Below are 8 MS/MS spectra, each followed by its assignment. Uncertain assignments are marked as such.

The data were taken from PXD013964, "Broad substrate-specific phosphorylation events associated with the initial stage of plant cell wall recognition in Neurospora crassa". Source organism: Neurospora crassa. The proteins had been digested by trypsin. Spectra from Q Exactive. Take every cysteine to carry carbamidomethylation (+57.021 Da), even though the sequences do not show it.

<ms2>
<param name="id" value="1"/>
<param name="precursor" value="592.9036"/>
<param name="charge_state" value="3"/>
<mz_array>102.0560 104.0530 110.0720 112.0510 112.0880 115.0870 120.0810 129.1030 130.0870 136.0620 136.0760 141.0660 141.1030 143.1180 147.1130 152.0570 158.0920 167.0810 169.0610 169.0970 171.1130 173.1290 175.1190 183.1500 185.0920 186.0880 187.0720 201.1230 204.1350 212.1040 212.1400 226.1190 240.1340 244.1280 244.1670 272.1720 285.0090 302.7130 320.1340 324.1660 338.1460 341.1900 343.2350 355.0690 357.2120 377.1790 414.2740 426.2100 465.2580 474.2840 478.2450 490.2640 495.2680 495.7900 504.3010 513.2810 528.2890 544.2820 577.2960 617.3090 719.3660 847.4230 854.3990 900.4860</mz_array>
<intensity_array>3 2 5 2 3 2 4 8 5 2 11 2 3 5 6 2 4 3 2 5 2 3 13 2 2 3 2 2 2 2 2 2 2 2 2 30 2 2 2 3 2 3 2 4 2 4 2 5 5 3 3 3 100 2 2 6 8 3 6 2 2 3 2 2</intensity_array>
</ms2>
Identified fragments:
| m/z | ion |
|---|---|
| 175.1190 | y1+ +R |
| 377.1790 | y3+ +SD |
| 490.2640 | y4+ +I |
| 577.2960 | y5+ +S |
| 854.3990 | y8+ +GGY |
| 158.0920 | y1-NH3+ |
| 320.1340 | b7-H3PO4++ |
| 102.0560 | E immonium |
| 110.0720 | H immonium |
| 112.0880 | R-NH3 immonium |
| 120.0810 | F immonium |
| 136.0760 | Y immonium |
Best hit: GHGNFS[Phospho]GGEGGYSISDR (0.85) / GHGNFSGGEGGY[Phospho]SISDR (0.05)
Precursor error: -0.6 ppm
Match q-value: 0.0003
From protein: non-specific serine/threonine protein kinase (stk-23, Q1K4T2)
Observed mass: 1775.689 Da

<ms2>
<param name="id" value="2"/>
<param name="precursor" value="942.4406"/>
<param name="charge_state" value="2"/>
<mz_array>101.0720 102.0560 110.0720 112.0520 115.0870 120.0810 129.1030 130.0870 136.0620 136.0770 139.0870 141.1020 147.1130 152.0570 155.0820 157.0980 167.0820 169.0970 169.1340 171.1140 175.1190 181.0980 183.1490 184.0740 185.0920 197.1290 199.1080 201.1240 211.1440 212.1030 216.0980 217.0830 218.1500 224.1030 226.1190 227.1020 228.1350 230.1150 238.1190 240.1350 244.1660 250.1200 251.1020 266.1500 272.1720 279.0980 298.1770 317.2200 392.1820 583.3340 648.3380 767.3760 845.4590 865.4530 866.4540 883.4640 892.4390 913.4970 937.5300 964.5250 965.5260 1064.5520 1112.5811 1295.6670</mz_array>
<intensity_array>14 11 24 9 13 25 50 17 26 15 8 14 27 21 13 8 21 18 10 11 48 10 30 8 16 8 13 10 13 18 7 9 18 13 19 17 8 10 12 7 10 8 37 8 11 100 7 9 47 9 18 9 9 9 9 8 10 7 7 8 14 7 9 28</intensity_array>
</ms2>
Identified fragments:
| m/z | ion |
|---|---|
| 147.1130 | y1+ +K |
| 218.1500 | y2+ +A |
| 317.2200 | y3+ +V |
| 279.0980 | b2+ +DY |
| 392.1820 | b3+ +L |
| 129.1030 | y1-H2O+ |
| 130.0870 | y1-NH3+ |
| 201.1240 | y2-NH3+ |
| 883.4640 | y8-H3PO4+ |
| 1295.6670 | y12-H3PO4+ |
| 648.3380 | y12-H3PO4++ |
| 251.1020 | a2+ |
| 102.0560 | E immonium |
| 136.0770 | Y immonium |
Best hit: DYLVPSVEERS[Phospho]PDVAK (0.80) / DYLVPS[Phospho]VEERSPDVAK (0.10)
From protein: DUF2293 domain-containing protein (NCU06734, Q1K8U8)
Observed mass: 1882.867 Da

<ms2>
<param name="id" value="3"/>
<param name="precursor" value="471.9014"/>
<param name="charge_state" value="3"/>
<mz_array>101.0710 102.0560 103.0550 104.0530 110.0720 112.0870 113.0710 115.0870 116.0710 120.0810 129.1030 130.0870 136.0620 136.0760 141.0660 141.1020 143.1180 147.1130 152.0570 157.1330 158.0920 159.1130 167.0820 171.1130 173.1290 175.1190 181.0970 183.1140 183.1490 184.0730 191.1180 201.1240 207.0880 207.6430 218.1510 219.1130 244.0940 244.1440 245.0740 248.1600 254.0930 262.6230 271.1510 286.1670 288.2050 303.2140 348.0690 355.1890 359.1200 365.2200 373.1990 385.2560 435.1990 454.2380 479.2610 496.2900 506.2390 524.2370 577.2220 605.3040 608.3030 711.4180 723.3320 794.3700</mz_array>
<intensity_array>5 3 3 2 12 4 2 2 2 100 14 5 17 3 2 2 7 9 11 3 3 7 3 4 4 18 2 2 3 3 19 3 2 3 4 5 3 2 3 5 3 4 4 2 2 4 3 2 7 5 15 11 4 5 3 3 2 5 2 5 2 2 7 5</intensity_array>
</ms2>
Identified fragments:
| m/z | ion |
|---|---|
| 175.1190 | y1+ +R |
| 288.2050 | y2+ +I |
| 385.2560 | y3+ +P |
| 711.4180 | y6+ +PTQ |
| 171.1130 | b2+ +VA |
| 158.0920 | y1-NH3+ |
| 496.2900 | y4-NH3+ |
| 605.3040 | b6-H3PO4+ |
| 143.1180 | a2+ |
| 101.0710 | Q immonium |
| 110.0720 | H immonium |
| 112.0870 | R-NH3 immonium |
Best hit: VAS[Phospho]HLDPTQPIR (0.85) / VASHLDPT[Phospho]QPIR (0.05)
Precursor error: +0.7 ppm
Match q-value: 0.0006
From protein: Protein kinase Yak1 (prk-2, Q7SBT7)
Observed mass: 1412.682 Da

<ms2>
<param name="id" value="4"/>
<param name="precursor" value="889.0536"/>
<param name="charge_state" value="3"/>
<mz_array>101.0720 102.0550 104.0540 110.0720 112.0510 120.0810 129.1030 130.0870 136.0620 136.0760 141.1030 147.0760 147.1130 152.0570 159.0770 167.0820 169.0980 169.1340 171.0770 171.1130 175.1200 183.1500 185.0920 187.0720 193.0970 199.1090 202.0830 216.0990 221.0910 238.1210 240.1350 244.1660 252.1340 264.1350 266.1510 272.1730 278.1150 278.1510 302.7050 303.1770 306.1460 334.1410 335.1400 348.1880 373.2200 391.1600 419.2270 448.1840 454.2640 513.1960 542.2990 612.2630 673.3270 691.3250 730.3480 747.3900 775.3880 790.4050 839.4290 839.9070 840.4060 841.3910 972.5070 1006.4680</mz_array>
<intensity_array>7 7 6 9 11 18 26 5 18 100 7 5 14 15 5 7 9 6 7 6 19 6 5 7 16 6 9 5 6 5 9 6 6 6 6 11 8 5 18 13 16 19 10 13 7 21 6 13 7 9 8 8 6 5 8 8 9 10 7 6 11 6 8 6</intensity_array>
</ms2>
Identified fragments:
| m/z | ion |
|---|---|
| 147.1130 | y1+ +K |
| 691.3250 | y7+ |
| 790.4050 | y8+ +V |
| 1006.4680 | y10+ +TD |
| 129.1030 | y1-H2O+ |
| 130.0870 | y1-NH3+ |
| 673.3270 | y7-H2O+ |
| 216.0990 | internal SAG |
| 240.1350 | internal PAA |
| 102.0550 | E immonium |
| 136.0760 | Y immonium |
Best hit: TKS[Phospho]PAAAGESGSESGVYTDVDVDSAGK (0.20) / TKSPAAAGESGSESGVY[Phospho]TDVDVDSAGK (0.15) / T[Phospho]KSPAAAGESGSESGVYTDVDVDSAGK (0.15) / other (0.50)
Observed mass: 2664.139 Da

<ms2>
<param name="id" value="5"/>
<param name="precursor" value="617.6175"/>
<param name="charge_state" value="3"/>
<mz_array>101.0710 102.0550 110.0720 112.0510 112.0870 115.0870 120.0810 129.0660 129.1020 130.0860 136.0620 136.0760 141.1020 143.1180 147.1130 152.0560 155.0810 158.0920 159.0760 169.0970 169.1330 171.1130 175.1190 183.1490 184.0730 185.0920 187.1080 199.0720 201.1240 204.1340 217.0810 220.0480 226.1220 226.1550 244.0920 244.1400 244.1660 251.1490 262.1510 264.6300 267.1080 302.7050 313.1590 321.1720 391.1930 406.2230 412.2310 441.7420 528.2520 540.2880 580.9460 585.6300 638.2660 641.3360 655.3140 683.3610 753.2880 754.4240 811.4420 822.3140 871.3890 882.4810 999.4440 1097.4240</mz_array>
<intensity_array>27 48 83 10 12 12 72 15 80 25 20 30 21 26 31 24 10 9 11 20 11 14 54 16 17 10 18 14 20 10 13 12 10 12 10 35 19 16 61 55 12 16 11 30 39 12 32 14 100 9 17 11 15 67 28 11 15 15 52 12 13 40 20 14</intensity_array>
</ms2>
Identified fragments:
| m/z | ion |
|---|---|
| 175.1190 | y1+ +R |
| 262.1510 | y2+ +S |
| 391.1930 | y3+ +E |
| 528.2520 | y4+ +H |
| 264.6300 | y4++ |
| 641.3360 | y5+ +L |
| 321.1720 | y5++ |
| 754.4240 | y6+ +L |
| 811.4420 | y7+ +G |
| 406.2230 | y7++ |
| 882.4810 | y8+ +A |
| 441.7420 | y8++ |
| 244.1400 | b2+ +RS |
| 638.2660 | b5+ +S[Phospho]VQ |
| 753.2880 | b6+ +D |
| 1097.4240 | b10+ |
| 158.0920 | y1-NH3+ |
| 313.1590 | b3-H3PO4+ |
| 412.2310 | b4-H3PO4+ |
| 540.2880 | b5-H3PO4+ |
| 655.3140 | b6-H3PO4+ |
| 822.3140 | b7-H2O+ |
| 871.3890 | b8-H3PO4+ |
| 999.4440 | b10-H3PO4+ |
| 129.0660 | internal AG |
| 143.1180 | internal GL-CO |
| 171.1130 | internal GL |
| 199.0720 | internal SE-H2O |
| 217.0810 | internal SE |
| 244.0920 | internal QD |
| 251.1490 | internal LH |
| 267.1080 | internal HE |
| 101.0710 | Q immonium |
| 102.0550 | E immonium |
| 110.0720 | H immonium |
| 112.0870 | R-NH3 immonium |
Best hit: RSS[Phospho]VQDSEAGLLHESR (0.75) / RS[Phospho]SVQDSEAGLLHESR (0.20)
From protein: Protein PNS1 (NCU01646, F5HDI3)
Observed mass: 1849.831 Da

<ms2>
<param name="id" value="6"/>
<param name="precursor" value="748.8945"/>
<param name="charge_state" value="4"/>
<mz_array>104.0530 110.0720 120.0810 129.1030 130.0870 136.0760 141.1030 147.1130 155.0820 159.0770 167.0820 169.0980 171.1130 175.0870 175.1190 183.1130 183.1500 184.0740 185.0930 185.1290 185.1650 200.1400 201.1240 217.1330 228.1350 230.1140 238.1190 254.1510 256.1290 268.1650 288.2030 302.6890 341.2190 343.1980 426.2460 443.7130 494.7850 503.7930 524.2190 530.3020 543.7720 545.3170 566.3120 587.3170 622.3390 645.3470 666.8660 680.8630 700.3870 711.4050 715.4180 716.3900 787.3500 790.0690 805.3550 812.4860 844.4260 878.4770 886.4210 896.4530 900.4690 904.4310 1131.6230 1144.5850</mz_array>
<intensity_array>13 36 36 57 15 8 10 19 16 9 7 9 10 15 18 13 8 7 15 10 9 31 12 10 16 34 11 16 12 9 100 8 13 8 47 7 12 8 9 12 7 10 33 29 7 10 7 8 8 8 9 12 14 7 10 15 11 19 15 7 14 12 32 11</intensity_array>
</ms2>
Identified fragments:
| m/z | ion |
|---|---|
| 175.1190 | y1+ +R |
| 288.2030 | y2+ +L |
| 587.3170 | y5+ +PSD |
| 715.4180 | y6+ +K |
| 878.4770 | y7+ +Y |
| 1131.6230 | y10+ +PGV |
| 566.3120 | y10++ |
| 645.3470 | y12++ +GT |
| 680.8630 | y13++ +A |
| 716.3900 | y14++ +A |
| 524.2190 | b4+ |
| 805.3550 | b7+ +PPS |
| 904.4310 | b8+ +V |
| 426.2460 | b4-H3PO4+ |
| 787.3500 | b7-H2O+ |
| 886.4210 | b8-H2O+ |
| 443.7130 | b8-H2O++ |
| 503.7930 | b10-H3PO4++ |
| 543.7720 | b10-H2O++ |
| 155.0820 | internal PG |
| 159.0770 | internal SA |
| 167.0820 | internal PS-H2O |
| 183.1130 | internal LS-H2O |
| 185.0930 | internal PS |
| 185.1290 | internal AI |
| 201.1240 | internal LS |
| 230.1140 | internal AGT |
| 238.1190 | internal GTP-H2O |
| 254.1510 | internal PGV |
| 256.1290 | internal GTP |
| 136.0760 | Y immonium |
Best hit: RSS[Phospho]IPPSVLSATTAIAAGTPGVYKPSDLR (0.45) / RS[Phospho]SIPPSVLSATTAIAAGTPGVYKPSDLR (0.45)
From protein: Transcription factor MST12 (pp-1, Q1K623)
Observed mass: 2991.549 Da

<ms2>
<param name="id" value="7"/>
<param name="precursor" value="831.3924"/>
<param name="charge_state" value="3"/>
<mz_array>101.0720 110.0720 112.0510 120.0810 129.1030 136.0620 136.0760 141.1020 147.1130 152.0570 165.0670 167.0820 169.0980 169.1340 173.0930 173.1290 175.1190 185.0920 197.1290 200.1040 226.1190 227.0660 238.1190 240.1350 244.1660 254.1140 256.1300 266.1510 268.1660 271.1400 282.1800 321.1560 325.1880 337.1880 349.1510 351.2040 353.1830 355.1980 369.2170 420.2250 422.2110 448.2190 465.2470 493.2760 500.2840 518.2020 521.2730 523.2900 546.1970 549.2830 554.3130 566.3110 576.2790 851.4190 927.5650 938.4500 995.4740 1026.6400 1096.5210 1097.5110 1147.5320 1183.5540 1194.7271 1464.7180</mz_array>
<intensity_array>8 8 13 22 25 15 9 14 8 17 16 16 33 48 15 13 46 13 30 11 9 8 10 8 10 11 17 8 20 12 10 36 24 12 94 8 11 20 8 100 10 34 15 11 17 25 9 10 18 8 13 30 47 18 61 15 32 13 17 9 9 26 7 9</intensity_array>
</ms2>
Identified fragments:
| m/z | ion |
|---|---|
| 175.1190 | y1+ +R |
| 566.3110 | y4+ +PFF |
| 851.4190 | y7+ +GNN |
| 938.4500 | y8+ +S |
| 995.4740 | y9+ +G |
| 1096.5210 | y10+ +T |
| 1183.5540 | y11+ +S |
| 1464.7180 | y14+ +PAL |
| 546.1970 | b5+ |
| 549.2830 | y4-NH3+ |
| 165.0670 | b2-H2O+ |
| 349.1510 | b4-H3PO4+ |
| 448.2190 | b5-H3PO4+ |
| 576.2790 | b6-H3PO4+ |
| 518.2020 | a5+ |
| 238.1190 | internal ASP-H2O |
| 256.1300 | internal ASP |
| 268.1660 | internal PVA |
| 282.1800 | internal PAL |
| 325.1880 | internal PVQ |
| 355.1980 | internal PVAS |
| 369.2170 | internal SPAL |
| 523.2900 | internal PVASPA |
| 101.0720 | Q immonium |
| 120.0810 | F immonium |
Best hit: [Gln->pyro-Glu]-QAS[Phospho]PVQPVASPALSTGSGNNPFFR (0.85) / other (0.15)
Precursor error: +0.8 ppm
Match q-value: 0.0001
From protein: EF hand domain-containing protein (NCU09469, Q7SC12)
Observed mass: 2491.155 Da

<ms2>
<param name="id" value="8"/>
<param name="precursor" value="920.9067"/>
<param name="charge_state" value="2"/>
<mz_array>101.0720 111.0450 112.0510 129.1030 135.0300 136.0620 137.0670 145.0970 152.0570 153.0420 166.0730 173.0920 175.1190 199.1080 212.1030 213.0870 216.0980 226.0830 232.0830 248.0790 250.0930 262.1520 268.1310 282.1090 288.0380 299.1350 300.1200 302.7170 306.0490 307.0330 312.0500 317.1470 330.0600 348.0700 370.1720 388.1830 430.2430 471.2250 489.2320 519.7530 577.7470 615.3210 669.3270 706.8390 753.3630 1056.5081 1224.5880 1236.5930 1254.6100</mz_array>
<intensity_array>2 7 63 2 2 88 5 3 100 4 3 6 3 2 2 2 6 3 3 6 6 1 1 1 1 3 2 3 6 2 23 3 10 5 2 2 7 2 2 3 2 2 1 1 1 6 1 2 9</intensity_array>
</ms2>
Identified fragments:
| m/z | ion |
|---|---|
| 175.1190 | y1+ +R |
| 262.1520 | y2+ +S |
| 430.2430 | y4+ +PA |
| 615.3210 | y7+ +GGA |
| 577.7470 | y12++ |
| 173.0920 | b2+ +TA |
| 388.1830 | b4+ +SQ |
| 489.2320 | b5+ +T |
| 1056.5081 | y12-H3PO4+ |
| 1254.6100 | y14-H3PO4+ |
| 370.1720 | b4-H2O+ |
| 471.2250 | b5-H2O+ |
| 669.3270 | b7-H2O+ |
| 145.0970 | a2+ |
| 101.0720 | Q immonium |
Best hit: TASQTPTPSTSS[Phospho]GGAPASR (0.25) / TASQTPTPSTS[Phospho]SGGAPASR (0.25) / TASQTPTPS[Phospho]TSSGGAPASR (0.20) / TASQTPTPST[Phospho]SSGGAPASR (0.15)
From protein: non-specific serine/threonine protein kinase (stk-10, V5IQP2)
Observed mass: 1839.799 Da